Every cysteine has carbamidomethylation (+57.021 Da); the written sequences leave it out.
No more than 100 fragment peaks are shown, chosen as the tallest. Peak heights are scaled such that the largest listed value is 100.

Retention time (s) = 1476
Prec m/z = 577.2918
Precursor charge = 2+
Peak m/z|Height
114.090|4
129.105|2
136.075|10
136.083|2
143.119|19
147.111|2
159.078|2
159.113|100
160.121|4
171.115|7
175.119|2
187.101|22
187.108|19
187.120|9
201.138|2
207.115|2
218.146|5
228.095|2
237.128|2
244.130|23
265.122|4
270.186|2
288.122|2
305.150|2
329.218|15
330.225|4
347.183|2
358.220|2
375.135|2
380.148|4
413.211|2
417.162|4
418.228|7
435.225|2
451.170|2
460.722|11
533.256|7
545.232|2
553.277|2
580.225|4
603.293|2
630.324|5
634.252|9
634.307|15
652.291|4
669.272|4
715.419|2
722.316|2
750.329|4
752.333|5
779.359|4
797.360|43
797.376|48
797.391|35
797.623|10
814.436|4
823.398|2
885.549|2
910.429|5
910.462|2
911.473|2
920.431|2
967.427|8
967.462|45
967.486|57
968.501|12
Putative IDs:
1. SVGIYTDAEAK, 99%
Theoretical neutral mass: 1152.5663 Da
Precursor mass error: +2.4 ppm
Share of listed intensity explained: 50%
Cleavages seen: 9 of 10
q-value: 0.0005
Residues the ladder does not order: S1-V2
Peak assignments: 159.113: a2, 967.462: y9, 797.360: y7, 244.130: b3, 187.108: b2, 143.119: GI-CO internal, 634.307: y6, 136.075: Y immonium, 171.115: GI internal, 418.228: y4, 533.256: y5, 218.146: y2, 380.148: YTD internal, 417.162: TDAE internal, 779.359: y7-H2O, 147.111: y1, 288.122: TDA internal, 347.183: y3, 435.225: GIYT internal, 603.293: b6-H2O, 910.462: y8, 911.473: y8 isotope

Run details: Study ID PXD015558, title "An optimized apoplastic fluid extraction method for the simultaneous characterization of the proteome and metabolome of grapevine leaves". The analysed material came from Vitis vinifera. Recorded for this sample: material: leaf apoplastic fluid; extract: apoplastic proteins, methanol/ammonium acetate precipitated, in-gel trypsin digest. The digesting enzyme was trypsin. The peptides were measured on TripleTOF 6600.